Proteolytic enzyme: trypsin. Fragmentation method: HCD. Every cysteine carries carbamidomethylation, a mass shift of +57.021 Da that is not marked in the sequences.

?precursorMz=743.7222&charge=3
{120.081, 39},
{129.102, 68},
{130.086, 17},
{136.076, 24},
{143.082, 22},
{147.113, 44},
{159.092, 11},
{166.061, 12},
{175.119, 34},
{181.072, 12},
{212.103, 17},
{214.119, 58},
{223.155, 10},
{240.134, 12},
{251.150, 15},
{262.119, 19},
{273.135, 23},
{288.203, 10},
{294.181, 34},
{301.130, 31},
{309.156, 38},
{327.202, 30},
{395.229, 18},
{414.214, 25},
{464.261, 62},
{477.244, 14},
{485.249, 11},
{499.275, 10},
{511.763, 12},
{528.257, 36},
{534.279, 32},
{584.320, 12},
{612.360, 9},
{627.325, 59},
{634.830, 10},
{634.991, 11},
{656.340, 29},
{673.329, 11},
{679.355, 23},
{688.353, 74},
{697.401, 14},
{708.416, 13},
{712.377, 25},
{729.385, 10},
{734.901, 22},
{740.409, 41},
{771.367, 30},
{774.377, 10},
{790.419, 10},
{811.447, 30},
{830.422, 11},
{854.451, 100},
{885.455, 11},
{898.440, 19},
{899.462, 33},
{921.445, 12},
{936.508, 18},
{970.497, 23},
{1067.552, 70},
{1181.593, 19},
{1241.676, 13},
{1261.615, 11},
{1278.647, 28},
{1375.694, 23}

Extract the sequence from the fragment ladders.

The precursor appears at m/z 743.7222 with charge 3+; its neutral mass is 2228.145 Da.

Starting from water plus a proton (19.018), the y series reads from the C-terminus:
y1 147.113: +128.095 = K
y2 294.181: +147.068 = F
y3 395.229: +101.048 = T
y5 656.340: +261.111 = perhaps F + N (order unknown)
y6 771.367: +115.027 = D
y7 899.462: +128.095 = K
y8 970.497: +71.035 = A
y9 1067.552: +97.055 = P
y10 1181.593: +114.041 = N
y11 1278.647: +97.054 = P
y12 1375.694: +97.047 = P
MH+ - last y ion: 853.46 = an unassigned stretch

Stepping through the b ions from the N-terminus, beginning from a proton (1.007):
b(n) 143.082: +142.075 = tentatively A + A
b(n) 214.119: +71.037 = A
b(n) 327.202: +113.083 = L/I
b(n) 464.261: +137.059 = H
b(n) 627.325: +163.064 = Y
b(n) 740.409: +113.084 = L/I
b(n) 854.451: +114.042 = N

These singly charged ions give only part of the sequence: <gap 142.075>ALHYLNPPNPAKD<gap 261.111>TFK. L = Leu or Ile.

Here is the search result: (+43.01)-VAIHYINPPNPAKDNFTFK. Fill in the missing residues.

Gap 142.075 -> (+43.01)-V (142.074)
Gap 261.111 -> NF (261.111)
The whole peptide comes to 2228.138 Da, against 2228.145 measured.

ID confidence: confident, 99%
Identified fragments: F immonium 120.08, y1-H2O 129.10, y1-NH3 130.09, Y immonium 136.08, b1 143.08, y1 147.11, NP internal 212.10, b2 214.12, IH-CO internal 223.16, IH internal 251.15, NF internal 262.12, HY-CO internal 273.14, y2 294.18, HY internal 301.13, NPP internal 309.16, b3 327.20, y3 395.23, IHY internal 414.21, b4 464.26, y8-NH3 2+ 477.24, AIHY internal 485.25, HYIN internal 528.26, y9 2+ 534.28, b5 627.33, y16 3+ 634.99, y5 656.34, PAKDNF internal 673.33, y12 2+ 688.35, b6 740.41, y6 771.37, b7 854.45, y7 899.46, y8 970.50, y9 1067.55, y10 1181.59, y11-NH3 1261.62, y11 1278.65, y12 1375.69